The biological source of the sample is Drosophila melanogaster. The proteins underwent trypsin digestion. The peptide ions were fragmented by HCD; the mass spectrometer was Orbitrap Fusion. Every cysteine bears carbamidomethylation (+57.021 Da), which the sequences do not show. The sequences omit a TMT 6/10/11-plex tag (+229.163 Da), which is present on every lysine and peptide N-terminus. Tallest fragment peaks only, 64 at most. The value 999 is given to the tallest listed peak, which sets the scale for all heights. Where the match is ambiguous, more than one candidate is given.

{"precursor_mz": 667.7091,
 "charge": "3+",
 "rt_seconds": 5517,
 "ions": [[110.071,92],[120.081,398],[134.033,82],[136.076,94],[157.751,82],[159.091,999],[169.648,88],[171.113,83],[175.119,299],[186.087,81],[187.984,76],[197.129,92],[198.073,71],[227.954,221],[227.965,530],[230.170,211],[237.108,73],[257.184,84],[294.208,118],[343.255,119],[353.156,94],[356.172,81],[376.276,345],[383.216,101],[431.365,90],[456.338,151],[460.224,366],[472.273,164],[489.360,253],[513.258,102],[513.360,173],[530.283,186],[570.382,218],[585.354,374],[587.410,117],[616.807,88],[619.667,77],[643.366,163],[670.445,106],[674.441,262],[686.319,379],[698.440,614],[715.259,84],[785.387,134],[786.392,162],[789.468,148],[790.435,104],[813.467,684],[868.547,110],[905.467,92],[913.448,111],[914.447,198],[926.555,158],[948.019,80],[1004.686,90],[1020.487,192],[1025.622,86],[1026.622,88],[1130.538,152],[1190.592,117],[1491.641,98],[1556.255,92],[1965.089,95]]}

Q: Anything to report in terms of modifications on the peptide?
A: No modifications to list.

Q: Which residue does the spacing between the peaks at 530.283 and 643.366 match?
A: The gap amounts to 113.083; the matching residue is leucine or isoleucine (L/I) at residue mass 113.084.

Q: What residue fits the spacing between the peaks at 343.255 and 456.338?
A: They sit 113.083 apart, and that matches leucine or isoleucine (L/I) (residue mass 113.084).

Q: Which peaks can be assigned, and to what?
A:
175.12  y1 +R
383.22  y3 +AH
530.28  y4 +F
643.37  y5 +I
790.44  y6 +F
905.47  y7 +D
1020.49  y8 +D
1190.59  y10 +GL
343.26  b1 +L
456.34  b2 +L
513.36  b3 +G
570.38  b4 +G
698.44  b5 +Q
868.55  b7 +IG
513.26  y4-NH3
670.45  a5
356.17  int(FAH)
110.07  Imm-H
120.08  Imm-F
230.17  tag ion

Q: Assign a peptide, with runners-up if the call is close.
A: LLGGQIGLDDFIFAHR (confidence 0.99)

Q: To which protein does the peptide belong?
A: GH21964p (kermit, Q7JX82), residues 107 to 122.